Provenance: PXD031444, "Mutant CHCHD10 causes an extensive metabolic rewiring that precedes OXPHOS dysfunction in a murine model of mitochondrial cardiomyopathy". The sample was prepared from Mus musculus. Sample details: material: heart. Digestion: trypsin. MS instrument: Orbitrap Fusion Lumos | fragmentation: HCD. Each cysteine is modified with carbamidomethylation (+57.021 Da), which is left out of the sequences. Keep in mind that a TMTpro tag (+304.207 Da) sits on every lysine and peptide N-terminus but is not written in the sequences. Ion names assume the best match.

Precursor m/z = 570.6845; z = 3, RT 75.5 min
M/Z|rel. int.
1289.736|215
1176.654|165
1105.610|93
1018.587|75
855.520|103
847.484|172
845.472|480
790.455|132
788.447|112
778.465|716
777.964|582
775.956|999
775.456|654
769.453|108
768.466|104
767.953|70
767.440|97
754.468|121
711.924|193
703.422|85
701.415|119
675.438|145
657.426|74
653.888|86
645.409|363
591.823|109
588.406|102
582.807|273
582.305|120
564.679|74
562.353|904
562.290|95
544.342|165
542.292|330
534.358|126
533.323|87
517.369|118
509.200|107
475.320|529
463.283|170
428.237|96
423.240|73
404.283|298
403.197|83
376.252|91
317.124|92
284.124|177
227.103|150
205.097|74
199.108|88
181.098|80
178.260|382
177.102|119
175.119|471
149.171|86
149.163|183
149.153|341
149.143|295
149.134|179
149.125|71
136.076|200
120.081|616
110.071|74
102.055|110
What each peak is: 175.119 -> y1; 645.409 -> y5; 653.888 -> y11++; 404.283 -> b1; 517.369 -> b2; 588.406 -> b3; 675.438 -> b4; 533.323 -> b7++; 711.924 -> b10++; 768.466 -> b11++; 855.520 -> y7-NH3; 1018.587 -> y8-NH3; 1105.610 -> y9-NH3; 1176.654 -> y10-NH3; 1289.736 -> y11-NH3; 657.426 -> b4-H2O; 703.422 -> b10-NH3++; 564.679 -> parent-H2O+++; 120.081 -> immonium F; 136.076 -> immonium Y
Leading candidate: VLASYARPIFLR
Est. probability: 0.99
Alternatives: -
Mods: only the fixed ones; Theoretical neutral mass: 1709.0313 Da; Precursor error: +0.2 ppm; Matched intensity: 27%; Cleavages seen: 7 of 11; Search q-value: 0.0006; Protein's organism: Mus musculus; Neutral mass: 1709.032 Da